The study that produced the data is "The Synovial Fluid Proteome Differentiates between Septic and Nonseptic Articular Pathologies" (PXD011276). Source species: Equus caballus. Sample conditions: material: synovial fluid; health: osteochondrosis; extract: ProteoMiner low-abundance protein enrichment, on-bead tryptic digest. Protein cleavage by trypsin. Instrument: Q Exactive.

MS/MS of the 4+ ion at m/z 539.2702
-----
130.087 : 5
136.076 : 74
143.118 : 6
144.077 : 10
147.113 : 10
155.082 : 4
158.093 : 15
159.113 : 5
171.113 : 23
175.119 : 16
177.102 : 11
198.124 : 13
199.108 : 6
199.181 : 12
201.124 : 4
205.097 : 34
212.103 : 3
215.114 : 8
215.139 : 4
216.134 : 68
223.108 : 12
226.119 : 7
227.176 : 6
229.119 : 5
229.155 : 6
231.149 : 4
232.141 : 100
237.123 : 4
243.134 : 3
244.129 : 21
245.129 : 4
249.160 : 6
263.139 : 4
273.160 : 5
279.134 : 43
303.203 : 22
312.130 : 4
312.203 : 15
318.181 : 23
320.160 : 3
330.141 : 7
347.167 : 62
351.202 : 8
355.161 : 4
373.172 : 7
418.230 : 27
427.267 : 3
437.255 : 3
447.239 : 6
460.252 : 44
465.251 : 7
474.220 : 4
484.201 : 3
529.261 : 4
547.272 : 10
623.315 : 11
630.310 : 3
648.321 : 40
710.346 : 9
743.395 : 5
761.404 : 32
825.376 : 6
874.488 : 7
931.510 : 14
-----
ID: (cam)-SVEDKTEKELLDSYIDGR
Probability: 75%
Alternative assignments: nothing close
Marked peaks: y1 (175.119); y2 (232.141); y3 (347.167); y4 (460.252); y5 (623.315); y6 (710.346); y7 (825.376); b2 (244.129); b3 (373.172); y1-NH3 (158.093); y2-NH3 (215.114); y3-NH3 (330.141); b2-H2O (226.119); b3-H2O (355.161); a2 (216.134); internal-LL-CO (199.181); internal-VE-CO (201.124); internal-EL-CO (215.139); internal-LL (227.176); internal-VE (229.119); internal-EL (243.134); internal-EDKT (474.220); Imm-Y (136.076)